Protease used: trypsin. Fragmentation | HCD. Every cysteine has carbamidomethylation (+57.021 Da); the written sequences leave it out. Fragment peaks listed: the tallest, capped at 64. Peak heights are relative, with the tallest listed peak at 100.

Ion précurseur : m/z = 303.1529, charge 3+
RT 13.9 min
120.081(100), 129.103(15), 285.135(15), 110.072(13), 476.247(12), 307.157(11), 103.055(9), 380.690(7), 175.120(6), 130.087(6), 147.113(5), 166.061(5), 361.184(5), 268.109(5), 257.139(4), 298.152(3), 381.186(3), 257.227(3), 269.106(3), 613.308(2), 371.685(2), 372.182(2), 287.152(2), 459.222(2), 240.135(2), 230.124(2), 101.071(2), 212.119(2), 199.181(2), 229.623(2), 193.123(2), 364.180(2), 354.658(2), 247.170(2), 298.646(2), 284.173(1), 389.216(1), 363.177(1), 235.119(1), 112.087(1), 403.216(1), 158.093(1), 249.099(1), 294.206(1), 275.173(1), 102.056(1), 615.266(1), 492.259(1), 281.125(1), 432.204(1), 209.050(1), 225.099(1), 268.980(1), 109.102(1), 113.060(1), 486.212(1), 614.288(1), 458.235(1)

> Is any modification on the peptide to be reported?
No reportable modification.

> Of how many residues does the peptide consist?
Residues: 7.

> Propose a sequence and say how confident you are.
1. FFHSNQK	0.99

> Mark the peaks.
120.081 is imm F | 129.103 is y1-H2O | 285.135 is FH internal | 110.072 is imm H | 476.247 is y4 | 307.157 is y5 2+ | 380.690 is y6 2+ | 130.087 is y1-NH3 | 147.113 is y1 | 257.139 is FH-CO internal | 298.152 is y5-H2O 2+ | 613.308 is y5 | 371.685 is y6-H2O 2+ | 459.222 is y4-NH3 | 101.071 is imm Q | 229.623 is y4-H2O 2+ | 298.646 is y5-NH3 2+ | 389.216 is y3 | 275.173 is y2 | 615.266 is b5-H2O | 432.204 is b3 | 225.099 is HS internal | 486.212 is FHSN internal | 458.235 is y4-H2O

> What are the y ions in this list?
y1, y2, y3, y4, y5 and y6.

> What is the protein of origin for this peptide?
N-alpha-acetyltransferase 25, NatB auxiliary subunit (NAA25, Q14CX7), residues 569 to 575.

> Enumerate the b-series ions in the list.
b3.

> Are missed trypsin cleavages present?
Missed sites: 0.